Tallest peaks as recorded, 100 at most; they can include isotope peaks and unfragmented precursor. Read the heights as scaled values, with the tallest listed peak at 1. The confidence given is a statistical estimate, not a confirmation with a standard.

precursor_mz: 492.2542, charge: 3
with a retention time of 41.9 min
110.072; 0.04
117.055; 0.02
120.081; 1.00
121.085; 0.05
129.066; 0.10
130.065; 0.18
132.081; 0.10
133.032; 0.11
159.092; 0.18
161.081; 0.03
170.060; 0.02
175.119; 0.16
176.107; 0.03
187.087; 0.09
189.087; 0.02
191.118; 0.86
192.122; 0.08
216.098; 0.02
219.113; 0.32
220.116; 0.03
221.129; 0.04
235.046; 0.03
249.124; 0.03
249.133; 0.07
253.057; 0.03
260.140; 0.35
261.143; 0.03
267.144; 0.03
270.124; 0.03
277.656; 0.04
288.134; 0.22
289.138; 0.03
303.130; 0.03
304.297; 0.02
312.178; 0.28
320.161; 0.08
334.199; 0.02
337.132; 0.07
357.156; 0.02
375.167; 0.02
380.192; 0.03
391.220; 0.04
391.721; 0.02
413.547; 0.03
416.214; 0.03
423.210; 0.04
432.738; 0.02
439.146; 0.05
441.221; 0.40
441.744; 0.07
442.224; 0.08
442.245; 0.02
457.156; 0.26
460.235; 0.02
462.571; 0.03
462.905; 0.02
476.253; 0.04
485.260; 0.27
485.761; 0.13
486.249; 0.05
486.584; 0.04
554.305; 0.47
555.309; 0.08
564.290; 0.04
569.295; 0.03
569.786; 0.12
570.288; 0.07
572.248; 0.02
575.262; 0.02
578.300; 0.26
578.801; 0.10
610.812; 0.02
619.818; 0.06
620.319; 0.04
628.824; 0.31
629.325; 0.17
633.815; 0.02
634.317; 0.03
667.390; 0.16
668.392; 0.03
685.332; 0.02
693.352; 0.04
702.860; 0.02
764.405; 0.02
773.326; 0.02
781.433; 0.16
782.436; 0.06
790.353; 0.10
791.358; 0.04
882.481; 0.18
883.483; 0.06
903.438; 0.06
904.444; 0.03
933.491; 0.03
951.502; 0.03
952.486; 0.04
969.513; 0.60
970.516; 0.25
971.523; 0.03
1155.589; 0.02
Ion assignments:
175.119  y1
312.178  y2
441.221  y3
554.305  y4
277.656  y4^2
667.390  y5
334.199  y5^2
781.433  y6
391.220  y6^2
882.481  y7
441.744  y7^2
969.513  y8
485.260  y8^2
1155.589  y9
578.300  y9^2
628.824  y10^2
219.113  b2
320.161  b3
423.210  y3-18
764.405  y6-17
432.738  y7-18^2
951.502  y8-18
952.486  y8-17
476.253  y8-18^2
569.295  y9-18^2
569.786  y9-17^2
619.818  y10-18^2
693.352  y11-18^2
575.262  b5-18
790.353  b7-18
903.438  b8-18
191.118  a2
486.249  precursor-18^3
189.087  internal-ST
216.098  internal-TN
221.129  internal-FT-28
249.124  internal-FT
260.140  internal-TW-28
270.124  internal-TW-18
288.134  internal-TW
303.130  internal-STN
357.156  internal-TWS-18
375.167  internal-TWS
380.192  internal-LEH
416.214  internal-STNL
110.072  immonium H
120.081  immonium F
159.092  immonium W
121.085  immonium F 13C
192.122  a2 13C
220.116  b2 13C
261.143  internal-TW-28 13C
289.138  internal-TW 13C
391.721  y6^2 13C
442.224  y3 13C
442.245  y7^2 13C
485.761  y8^2 13C
486.584  precursor-18^3 13C
555.309  y4 13C
570.288  y9-17^2 13C
578.801  y9^2 13C
620.319  y10-18^2 13C
629.325  y10^2 13C
668.392  y5 13C
782.436  y6 13C
791.358  b7-18 13C
883.483  y7 13C
904.444  b8-18 13C
970.516  y8 13C
971.523  y8 13C2
Proposed peptide: AFTWSTNLLEHR - 99%
Modified residues: none
Chemical formula: C67H99N19O19
Calculated monoisotopic mass: 1473.7365 Da
Share of listed intensity explained: 85%
Protein: Zinc finger protein 74 (ZNF74, Q16587)
Order taken from the database: A1-F2

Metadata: The sample analysed here came from Homo sapiens. Recorded for this sample: strain: U2OS; material: cells; method: Q Exactive HF; fraction: F5. The proteins were cleaved with trypsin. Method used for fragmentation: HCD.